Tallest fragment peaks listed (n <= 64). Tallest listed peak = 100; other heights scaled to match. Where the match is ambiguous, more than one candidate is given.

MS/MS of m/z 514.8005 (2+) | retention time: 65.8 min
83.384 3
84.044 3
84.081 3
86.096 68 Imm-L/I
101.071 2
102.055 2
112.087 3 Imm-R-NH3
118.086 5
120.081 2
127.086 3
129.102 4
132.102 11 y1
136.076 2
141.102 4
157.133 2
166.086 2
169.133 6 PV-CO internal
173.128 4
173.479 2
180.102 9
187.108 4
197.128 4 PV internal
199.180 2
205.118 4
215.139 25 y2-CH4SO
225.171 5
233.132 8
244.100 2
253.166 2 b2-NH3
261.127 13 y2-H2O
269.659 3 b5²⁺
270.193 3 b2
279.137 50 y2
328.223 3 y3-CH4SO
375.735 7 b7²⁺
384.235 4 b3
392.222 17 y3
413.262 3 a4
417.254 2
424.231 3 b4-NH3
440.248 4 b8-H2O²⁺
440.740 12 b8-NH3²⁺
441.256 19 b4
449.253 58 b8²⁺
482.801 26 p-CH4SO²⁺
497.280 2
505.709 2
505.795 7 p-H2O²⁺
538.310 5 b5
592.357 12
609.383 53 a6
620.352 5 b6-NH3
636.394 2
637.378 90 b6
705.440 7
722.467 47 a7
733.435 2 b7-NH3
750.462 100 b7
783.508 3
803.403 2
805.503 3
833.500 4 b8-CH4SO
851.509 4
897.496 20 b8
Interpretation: RLNGPVIM(+15.99)L
Match confidence: very high
Mods: oxidation on M8
Formula: C45H81N13O12S
Calculated mass: 1027.5848 Da
Precursor error: +1.6 ppm
Matched intensity: 85%
Measured neutral mass: 1027.586 Da

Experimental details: The biological source of the sample is Homo sapiens. The sample: run type: fraction series; strain: SK-N-MC expressing HLA-A*02:01; material: cells; health: Ewing sarcoma; treatment: interferon gamma; dose: 100 IU/mL; time: 24 h; extract: HLA class I peptides (bb7.2 immunoprecipitation); fraction: 8. The peptides were not produced by a protease digestion step. Instrument = Orbitrap Fusion; fragmentation = HCD.